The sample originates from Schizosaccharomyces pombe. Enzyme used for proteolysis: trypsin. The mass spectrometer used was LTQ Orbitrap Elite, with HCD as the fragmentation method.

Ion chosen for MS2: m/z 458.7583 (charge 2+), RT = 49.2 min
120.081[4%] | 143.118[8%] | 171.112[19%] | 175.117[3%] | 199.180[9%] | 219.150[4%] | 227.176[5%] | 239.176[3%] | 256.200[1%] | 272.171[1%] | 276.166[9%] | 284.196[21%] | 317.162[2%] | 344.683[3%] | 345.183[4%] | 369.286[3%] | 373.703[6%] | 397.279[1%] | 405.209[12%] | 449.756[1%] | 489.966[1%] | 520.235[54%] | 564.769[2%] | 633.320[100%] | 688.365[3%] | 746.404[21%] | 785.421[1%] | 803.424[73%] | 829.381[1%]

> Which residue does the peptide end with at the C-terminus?
It is arginine (R).

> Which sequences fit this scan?
#1 LGILDETR (prob. 0.99)

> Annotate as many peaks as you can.
mz,ion
143.118,a2
171.112,b2
175.117,y1
199.180,internal-IL-CO
227.176,internal-IL
256.200,a3
276.166,y2
284.196,b3
317.162,y5 2+
369.286,a4
373.703,y6 2+
397.279,b4
405.209,y3
449.756,prec-H2O 2+
520.235,y4
633.320,y5
746.404,y6
785.421,y7-H2O
803.424,y7

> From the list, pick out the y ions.
y1, y2, y3, y4, y5, y6 and y7.

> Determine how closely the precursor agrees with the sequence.
Calculated m/z 458.7585 implies an error of -0.5 ppm.

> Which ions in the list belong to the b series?
b2, b3 and b4.

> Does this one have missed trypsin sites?
Zero.